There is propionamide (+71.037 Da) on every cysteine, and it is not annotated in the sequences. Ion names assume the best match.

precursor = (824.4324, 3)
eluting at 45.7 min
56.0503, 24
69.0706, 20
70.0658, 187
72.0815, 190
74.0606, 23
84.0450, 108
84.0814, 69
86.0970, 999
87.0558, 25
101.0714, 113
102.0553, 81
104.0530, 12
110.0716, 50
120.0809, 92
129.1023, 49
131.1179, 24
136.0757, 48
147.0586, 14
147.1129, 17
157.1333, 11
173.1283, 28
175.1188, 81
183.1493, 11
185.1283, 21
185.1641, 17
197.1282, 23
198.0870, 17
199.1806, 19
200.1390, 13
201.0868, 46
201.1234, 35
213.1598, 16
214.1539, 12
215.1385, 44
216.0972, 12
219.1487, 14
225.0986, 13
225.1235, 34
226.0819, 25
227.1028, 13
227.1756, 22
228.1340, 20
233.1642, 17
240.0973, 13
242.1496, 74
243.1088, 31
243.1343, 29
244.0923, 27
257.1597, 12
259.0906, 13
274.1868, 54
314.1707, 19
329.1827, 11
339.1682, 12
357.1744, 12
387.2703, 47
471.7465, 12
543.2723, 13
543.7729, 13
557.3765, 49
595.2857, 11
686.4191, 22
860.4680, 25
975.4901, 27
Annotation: 175.1188 -> y1 +R, 274.1868 -> y2 +V, 387.2703 -> y3 +I, 557.3765 -> y5 +GL, 686.4191 -> y6 +E, 860.4680 -> y7 +C, 975.4901 -> y8 +D, 243.1088 -> b2 +QN, 471.7465 -> b8(2+), 257.1597 -> y2-NH3, 543.2723 -> y9-H2O(2+), 225.0986 -> b2-H2O, 226.0819 -> b2-NH3, 339.1682 -> b3-NH3, 101.0714 -> a1, 157.1333 -> IA-CO internal, 173.1283 -> LS-CO internal, 185.1283 -> IA internal, 185.1641 -> IV-CO internal, 199.1806 -> LI-CO internal, 200.1390 -> NL-CO internal, 201.0868 -> AE internal, 201.1234 -> LS internal, 213.1598 -> IV internal, 214.1539 -> LQ-CO internal, 215.1385 -> EL-CO internal, 216.0972 -> QD-CO internal, 225.1235 -> EL-H2O internal, 227.1756 -> LI internal, 228.1340 -> NL internal, 242.1496 -> LQ internal, 243.1343 -> EL internal, 244.0923 -> QD internal, 259.0906 -> EE internal, 314.1707 -> IAE internal, 357.1744 -> LQD internal, 72.0815 -> imm(V), 84.0450 -> imm(E-H2O), 84.0814 -> imm(K-NH3), 86.0970 -> imm(L/I), 87.0558 -> imm(N), 102.0553 -> imm(E), 543.7729 -> y9-H2O(2+)+i
Best candidate: QNLSKEELIAELQDCEGLIVR, probability 0.90
Formula: C105H179N29O37S
Calculated mass: 2470.2737 Da
Error: +0.7 ppm
Intensity explained: 79%
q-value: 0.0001
Source protein: D-3-phosphoglycerate dehydrogenase (PHGDH, O43175)
Residues: 34-54
Measured neutral mass: 2470.275 Da
Residues whose order the peaks leave open: Q1-N2, L3-L8, I9-Q13, G17-L18

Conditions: This sample is of Homo sapiens origin. Proteolysis was carried out with trypsin. Fragmentation by HCD; spectra measured on Q Exactive HF.